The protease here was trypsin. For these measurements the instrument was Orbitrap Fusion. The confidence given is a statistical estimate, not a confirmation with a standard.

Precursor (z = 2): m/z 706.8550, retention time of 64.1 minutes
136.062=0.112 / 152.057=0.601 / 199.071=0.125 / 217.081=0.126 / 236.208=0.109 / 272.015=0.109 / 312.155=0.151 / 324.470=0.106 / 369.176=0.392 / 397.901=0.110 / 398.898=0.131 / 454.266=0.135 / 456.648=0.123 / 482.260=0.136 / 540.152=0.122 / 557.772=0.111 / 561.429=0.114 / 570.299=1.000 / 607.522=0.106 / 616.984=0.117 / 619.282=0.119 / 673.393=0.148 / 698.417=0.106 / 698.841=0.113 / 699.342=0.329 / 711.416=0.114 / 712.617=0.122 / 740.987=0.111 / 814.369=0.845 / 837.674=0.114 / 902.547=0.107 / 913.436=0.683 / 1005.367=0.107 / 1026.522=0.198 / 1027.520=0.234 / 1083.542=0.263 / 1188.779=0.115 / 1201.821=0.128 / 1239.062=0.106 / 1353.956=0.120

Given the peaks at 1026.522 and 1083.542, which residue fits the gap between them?
That is a gap of 57.020, so it matches glycine (G) (residue mass 57.021).

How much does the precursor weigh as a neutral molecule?
From (m/z − 1.00728) × 2 we get 1411.695 Da.

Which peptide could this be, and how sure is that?
ESLGLVDEPGPSGR [0.99]

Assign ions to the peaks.
199.071,b2-H2O
217.081,b2
312.155,b3-H2O
369.176,b4-H2O
482.260,b5-H2O
570.299,y6
699.342,y7
814.369,y8
913.436,y9
1026.522,y10
1027.520,y10 13C
1083.542,y11

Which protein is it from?
RBR-type E3 ubiquitin transferase (CHLRE_16g682350v5, A0A2K3CUZ4), residues 109 to 122.

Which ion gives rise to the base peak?
m/z 570.299 represents y6, namely the last 6 residues (PGPSGR), charge 1+.

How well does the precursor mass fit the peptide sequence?
The calculated m/z is 706.8544, so the error is +0.8 ppm.

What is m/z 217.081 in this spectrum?
m/z 217.081: b2, the first 2 residues (ES), charge 1+.